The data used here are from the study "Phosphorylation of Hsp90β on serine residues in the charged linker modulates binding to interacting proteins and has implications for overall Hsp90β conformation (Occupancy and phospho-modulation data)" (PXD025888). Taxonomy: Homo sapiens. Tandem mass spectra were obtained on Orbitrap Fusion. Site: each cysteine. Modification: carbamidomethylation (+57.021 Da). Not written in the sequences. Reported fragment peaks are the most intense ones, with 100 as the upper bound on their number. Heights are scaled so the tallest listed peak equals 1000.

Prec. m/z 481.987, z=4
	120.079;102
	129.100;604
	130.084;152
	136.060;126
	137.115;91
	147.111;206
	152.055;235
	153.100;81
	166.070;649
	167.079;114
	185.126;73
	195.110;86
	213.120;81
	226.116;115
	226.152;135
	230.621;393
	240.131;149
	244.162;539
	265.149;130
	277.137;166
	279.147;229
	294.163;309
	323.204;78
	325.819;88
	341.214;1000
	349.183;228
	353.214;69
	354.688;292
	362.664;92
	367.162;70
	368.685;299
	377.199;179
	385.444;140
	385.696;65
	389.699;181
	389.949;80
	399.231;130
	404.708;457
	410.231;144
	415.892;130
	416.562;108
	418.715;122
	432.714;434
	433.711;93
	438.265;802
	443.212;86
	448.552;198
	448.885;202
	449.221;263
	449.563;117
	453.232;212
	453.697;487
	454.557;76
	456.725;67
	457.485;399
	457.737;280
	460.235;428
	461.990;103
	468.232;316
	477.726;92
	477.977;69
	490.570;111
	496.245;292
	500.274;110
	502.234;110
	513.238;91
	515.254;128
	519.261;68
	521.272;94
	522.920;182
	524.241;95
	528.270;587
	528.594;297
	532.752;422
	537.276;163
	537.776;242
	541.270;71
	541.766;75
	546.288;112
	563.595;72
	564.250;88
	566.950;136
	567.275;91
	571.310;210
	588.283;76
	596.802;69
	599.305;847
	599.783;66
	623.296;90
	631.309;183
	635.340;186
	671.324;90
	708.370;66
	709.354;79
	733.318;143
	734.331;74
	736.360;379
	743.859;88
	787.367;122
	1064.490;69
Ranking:
* RLEEAHQAEKPQS(ph)PPK (0.99)
Formula: C79H130N25O29P; Backbone bonds with an ion: 12 of 15; Protein: Protein Jumonji (JARID2, Q92833); Protein positions: 443-458; Species: Homo sapiens; Precursor neutral mass: 1923.919 Da
Fragment matches: 341.214 = y3; 599.305 = b5; 129.100 = y1-H2O; 528.270 = b4; 244.162 = y2; 432.714 = b7++; 532.752 = b9++; 457.485 = p-H3PO4++++; 736.360 = b6; 468.232 = b8++; 368.685 = b6++; 457.737 = p-H3PO4++++ 13C; 571.310 = a5; 147.111 = y1; 635.340 = y6-H3PO4; 130.084 = y1-NH3; 410.231 = y4-H3PO4; 733.318 = y6; 226.152 = y2-H2O; 399.231 = b3; 546.288 = y10-H3PO4++; 500.274 = a4; 524.241 = b9-NH3++; 477.726 = p-NH3++++; 743.859 = b13-H3PO4++; 443.212 = int(LEEA); 709.354 = b12++; 323.204 = y3-H2O; 588.283 = b10-NH3++; 734.331 = y6 13C; 367.162 = y6++; 477.977 = p-NH3++++ 13C; 596.802 = b10++; 1064.490 = b9; 708.370 = a6